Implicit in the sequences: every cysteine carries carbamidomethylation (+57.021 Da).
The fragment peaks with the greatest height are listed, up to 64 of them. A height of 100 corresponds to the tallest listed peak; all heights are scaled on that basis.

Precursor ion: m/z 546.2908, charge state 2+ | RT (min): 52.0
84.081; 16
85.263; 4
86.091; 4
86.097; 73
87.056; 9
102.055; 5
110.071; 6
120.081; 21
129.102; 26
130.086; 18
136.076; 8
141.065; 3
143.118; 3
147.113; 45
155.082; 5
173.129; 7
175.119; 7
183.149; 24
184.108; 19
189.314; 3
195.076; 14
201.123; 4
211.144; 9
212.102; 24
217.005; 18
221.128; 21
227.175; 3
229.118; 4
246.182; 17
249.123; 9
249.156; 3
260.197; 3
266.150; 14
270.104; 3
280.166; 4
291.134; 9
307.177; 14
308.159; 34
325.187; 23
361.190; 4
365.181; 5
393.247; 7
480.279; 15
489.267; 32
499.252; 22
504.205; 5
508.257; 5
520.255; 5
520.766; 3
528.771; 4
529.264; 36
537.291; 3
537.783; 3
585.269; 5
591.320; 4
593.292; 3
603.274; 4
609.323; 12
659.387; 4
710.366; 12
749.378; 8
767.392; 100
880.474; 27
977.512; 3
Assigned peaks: no ion series assigned
ID: unidentified

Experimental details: The sample was digested using trypsin. MS instrument: Q Exactive HF-X | fragmentation: HCD.